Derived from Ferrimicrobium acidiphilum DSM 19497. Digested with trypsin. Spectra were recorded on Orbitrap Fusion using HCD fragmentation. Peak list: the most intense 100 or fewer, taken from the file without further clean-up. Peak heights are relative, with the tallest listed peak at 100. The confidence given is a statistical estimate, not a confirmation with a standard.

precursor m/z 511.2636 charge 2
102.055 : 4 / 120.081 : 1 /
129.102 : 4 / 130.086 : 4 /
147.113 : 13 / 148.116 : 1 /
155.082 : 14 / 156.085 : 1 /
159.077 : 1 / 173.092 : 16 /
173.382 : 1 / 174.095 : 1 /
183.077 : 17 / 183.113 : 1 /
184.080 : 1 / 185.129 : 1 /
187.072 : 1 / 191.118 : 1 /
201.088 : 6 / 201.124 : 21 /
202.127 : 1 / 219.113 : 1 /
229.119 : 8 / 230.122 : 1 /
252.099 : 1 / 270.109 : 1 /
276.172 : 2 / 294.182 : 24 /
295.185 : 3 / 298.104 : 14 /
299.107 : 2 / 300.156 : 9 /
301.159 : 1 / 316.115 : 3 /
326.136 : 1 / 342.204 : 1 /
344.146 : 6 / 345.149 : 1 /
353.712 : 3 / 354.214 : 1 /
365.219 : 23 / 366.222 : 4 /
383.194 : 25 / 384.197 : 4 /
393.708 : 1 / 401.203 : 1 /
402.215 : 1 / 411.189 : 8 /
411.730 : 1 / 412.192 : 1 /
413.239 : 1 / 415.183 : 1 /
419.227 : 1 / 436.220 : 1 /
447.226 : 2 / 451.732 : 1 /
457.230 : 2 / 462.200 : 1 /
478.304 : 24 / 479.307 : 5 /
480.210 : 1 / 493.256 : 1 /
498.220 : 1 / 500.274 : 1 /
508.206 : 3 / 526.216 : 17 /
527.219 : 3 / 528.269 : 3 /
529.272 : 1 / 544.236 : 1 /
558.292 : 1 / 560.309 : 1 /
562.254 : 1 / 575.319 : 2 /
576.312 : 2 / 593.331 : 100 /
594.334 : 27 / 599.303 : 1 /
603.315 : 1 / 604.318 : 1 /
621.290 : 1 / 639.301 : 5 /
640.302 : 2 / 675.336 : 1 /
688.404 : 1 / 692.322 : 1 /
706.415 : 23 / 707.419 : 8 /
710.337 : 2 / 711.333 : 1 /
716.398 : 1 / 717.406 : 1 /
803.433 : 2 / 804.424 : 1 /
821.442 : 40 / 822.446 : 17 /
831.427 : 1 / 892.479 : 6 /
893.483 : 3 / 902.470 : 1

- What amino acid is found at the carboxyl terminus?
  That is lysine (K).

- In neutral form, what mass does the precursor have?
  Subtract 1.00728 from the m/z and multiply the result by 2: 1020.513 Da.

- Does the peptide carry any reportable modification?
  No modification to report.

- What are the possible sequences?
  EADIDLAFK
Certainty: 99%

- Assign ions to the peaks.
  y5+ 593.331; y7+ 821.442; y5+ isotope 594.334; y4+ 478.304; y2+ 294.182; y3+ 365.219; y6+ 706.415; int. DI-CO 201.124; y7+ isotope 822.446; b5-H2O+ 526.216; b2-H2O+ 183.077; a2+ 173.092; b3-H2O+ 298.104; y1+ 147.113; int. ADI 300.156; int. DI 229.119; y6+ isotope 707.419; b4-H2O+ 411.189; b2+ 201.088; y8+ 892.479; int. DID 344.146; y4+ isotope 479.307; b6-H2O+ 639.301; a1+ 102.055; y1-NH3+ 130.086; y3+ isotope 366.222; y1-H2O+ 129.102; y8+ isotope 893.483; b5-H2O+ isotope 527.219; y6++ 353.712; b3+ 316.115; y2+ isotope 295.185; y5-H2O+ 575.319; y2-H2O+ 276.172; int. DLAF 447.226; int. DIDL 457.230; b7-H2O+ 710.337; b3-H2O+ isotope 299.107; y7-H2O+ 803.433; b6-H2O+ isotope 640.302; int. DI-CO isotope 202.127; Imm-F 120.081; int. AD 187.072; b4-H2O+ isotope 412.192; int. ADID 415.183; int. IDL 342.204; b2-H2O+ isotope 184.080; a2+ isotope 174.095; int. ADI isotope 301.159; int. AF-CO 191.118; int. IDLA 413.239; y1+ isotope 148.116; y7-H2O++ 402.215; int. DID isotope 345.149; y6-H2O+ 688.404; int. DI isotope 230.122; y6++ isotope 354.214; int. AF 219.113; int. LA 185.129; int. AD-CO 159.077